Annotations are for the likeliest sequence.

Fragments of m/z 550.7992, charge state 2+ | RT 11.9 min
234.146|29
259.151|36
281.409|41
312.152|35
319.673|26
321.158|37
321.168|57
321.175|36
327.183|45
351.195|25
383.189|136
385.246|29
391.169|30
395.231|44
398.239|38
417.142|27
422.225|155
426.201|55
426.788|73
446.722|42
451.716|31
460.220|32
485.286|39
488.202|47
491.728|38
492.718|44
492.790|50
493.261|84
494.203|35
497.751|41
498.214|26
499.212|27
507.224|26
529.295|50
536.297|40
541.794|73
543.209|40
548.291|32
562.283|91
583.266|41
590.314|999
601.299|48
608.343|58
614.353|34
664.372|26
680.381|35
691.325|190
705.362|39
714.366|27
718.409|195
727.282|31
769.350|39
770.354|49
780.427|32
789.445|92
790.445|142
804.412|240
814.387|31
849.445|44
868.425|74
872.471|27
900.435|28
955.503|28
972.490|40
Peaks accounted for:
ion	m/z
y2 +SK	234.146
y3 +S	321.175
y4 +T	422.225
y5 +A	493.261
y6 +P	590.314
y7 +K	718.409
y8 +A	789.445
y8++	395.231
b3 +(pyro)-QSI	312.152
b4 +A	383.189
b6 +KP	608.343
b8 +AT	780.427
y7-NH3++	351.195
b9-H2O	849.445
precursor-H2O++	541.794
internal KPAT	398.239
Proposed sequence: (pyro)-QSIAKPATSSK
Match confidence: 0.99
Alternative assignments: -
Modified residues: cyclisation to pyroglutamate on the N-terminus | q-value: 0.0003 | Residues the ladder does not order: Q1-I3, S10-K11

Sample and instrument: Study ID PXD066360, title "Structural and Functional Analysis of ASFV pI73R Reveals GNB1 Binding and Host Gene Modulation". The biological material was derived from Sus scrofa domesticus. The study characterises the African swine fever virus protein pI73R in wild boar lung cells. Cells overexpressing pI73R-GFP or GFP alone were compared by whole-proteome analysis, and GFP-trap affinity purification was used to map pI73R interactors in mock-infected and ASFV-infected cells. Sample details: strain: WSL (wild boar lung cell line); material: cells; genotype: overexpression of ASFV pI73R-GFP. Proteolysis: trypsin. MS/MS acquired on timsTOF Pro.